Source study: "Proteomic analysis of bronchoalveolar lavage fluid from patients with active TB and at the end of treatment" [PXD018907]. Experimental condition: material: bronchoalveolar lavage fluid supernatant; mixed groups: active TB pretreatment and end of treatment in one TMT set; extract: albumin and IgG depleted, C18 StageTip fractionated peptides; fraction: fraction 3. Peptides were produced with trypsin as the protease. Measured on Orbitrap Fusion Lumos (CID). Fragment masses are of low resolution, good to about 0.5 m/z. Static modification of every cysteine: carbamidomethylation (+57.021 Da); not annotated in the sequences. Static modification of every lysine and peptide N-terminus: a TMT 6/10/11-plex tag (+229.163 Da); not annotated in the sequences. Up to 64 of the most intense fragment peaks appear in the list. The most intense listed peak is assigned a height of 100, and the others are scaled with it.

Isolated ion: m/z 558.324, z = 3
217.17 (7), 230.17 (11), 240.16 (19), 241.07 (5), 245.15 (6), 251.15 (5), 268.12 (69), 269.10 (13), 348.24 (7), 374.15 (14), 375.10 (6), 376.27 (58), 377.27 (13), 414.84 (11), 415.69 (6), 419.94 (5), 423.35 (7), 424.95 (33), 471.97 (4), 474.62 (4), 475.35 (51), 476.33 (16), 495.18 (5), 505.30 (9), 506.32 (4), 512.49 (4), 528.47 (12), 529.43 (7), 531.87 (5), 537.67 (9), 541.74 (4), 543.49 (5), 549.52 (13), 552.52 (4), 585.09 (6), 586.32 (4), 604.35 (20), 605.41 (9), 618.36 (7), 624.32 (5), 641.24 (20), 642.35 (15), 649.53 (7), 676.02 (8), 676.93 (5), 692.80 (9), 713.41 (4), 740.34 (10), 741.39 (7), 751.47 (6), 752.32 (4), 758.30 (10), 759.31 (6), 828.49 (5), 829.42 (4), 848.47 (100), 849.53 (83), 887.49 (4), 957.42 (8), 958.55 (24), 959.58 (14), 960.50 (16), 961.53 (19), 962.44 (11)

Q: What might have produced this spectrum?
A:
#1 SGKNDHAEK: 0.99

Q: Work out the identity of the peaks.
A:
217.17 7 ?
230.17 11 ?
240.16 19 ?
241.07 5 ?
245.15 6 ?
251.15 5 ?
268.12 69 ?
269.10 13 ?
348.24 7 ?
374.15 14 b2
375.10 6 ?
376.27 58 y1
377.27 13 y1+i
414.84 11 ?
415.69 6 ?
419.94 5 ?
423.35 7 b4^2
424.95 33 ?
471.97 4 ?
474.62 4 ?
475.35 51 ?
476.33 16 ?
495.18 5 ?
505.30 9 y2
506.32 4 y2+i
512.49 4 ?
528.47 12 ?
529.43 7 ?
531.87 5 ?
537.67 9 ?
541.74 4 ?
543.49 5 ?
549.52 13 b6^2
552.52 4 ?
585.09 6 ?
586.32 4 ?
604.35 20 ?
605.41 9 ?
618.36 7 ?
624.32 5 ?
641.24 20 ?
642.35 15 ?
649.53 7 b8^2
676.02 8 ?
676.93 5 ?
692.80 9 ?
713.41 4 ?
740.34 10 ?
741.39 7 ?
751.47 6 ?
752.32 4 ?
758.30 10 ?
759.31 6 ?
828.49 5 ?
829.42 4 ?
848.47 100 ?
849.53 83 ?
887.49 4 ?
957.42 8 ?
958.55 24 ?
959.58 14 ?
960.50 16 b5
961.53 19 ?
962.44 11 ?

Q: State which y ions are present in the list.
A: y1 and y2.

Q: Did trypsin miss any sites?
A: It contains 1, located after K3.

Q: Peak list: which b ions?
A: b2, b4, b5, b6 and b8.

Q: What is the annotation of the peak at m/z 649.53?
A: Ion: b8^2. m/z: 649.53. Corresponds to the first 8 residues (SGKNDHAE), charge 2+.